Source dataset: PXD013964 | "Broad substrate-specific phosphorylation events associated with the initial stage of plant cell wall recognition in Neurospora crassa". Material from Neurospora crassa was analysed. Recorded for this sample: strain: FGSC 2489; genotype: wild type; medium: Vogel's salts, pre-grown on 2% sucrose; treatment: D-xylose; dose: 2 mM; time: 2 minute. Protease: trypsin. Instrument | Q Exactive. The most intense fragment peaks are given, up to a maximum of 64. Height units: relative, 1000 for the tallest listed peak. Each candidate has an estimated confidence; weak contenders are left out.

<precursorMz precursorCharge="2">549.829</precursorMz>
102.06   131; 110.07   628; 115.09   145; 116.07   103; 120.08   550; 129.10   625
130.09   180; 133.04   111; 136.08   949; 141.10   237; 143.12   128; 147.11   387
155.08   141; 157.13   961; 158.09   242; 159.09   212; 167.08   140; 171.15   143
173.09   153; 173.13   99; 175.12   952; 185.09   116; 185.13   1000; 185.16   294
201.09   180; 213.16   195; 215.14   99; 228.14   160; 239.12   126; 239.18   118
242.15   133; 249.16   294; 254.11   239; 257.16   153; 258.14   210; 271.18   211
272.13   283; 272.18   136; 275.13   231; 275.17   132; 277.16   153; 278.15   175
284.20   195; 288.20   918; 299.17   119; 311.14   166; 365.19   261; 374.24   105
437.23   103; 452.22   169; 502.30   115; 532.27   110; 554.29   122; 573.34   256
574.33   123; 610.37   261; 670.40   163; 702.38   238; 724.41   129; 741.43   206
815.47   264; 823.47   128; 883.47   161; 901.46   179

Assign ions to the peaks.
{"y1+": 147.11, "y2+": 275.17, "y3+": 374.24, "y5+": 502.30, "y6+": 573.34, "y7+": 702.38, "y8+": 815.47, "b2+": 185.13, "b3+": 284.20, "y1-H2O+": 129.10, "y1-NH3+": 130.09, "y2-H2O+": 257.16, "y2-NH3+": 258.14, "a2+": 157.13, "int(GAV)": 228.14, "int(AVQ)": 299.17, "immonium E": 102.06}

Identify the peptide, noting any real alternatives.
ALVLEAGAVQK (confidence 99%)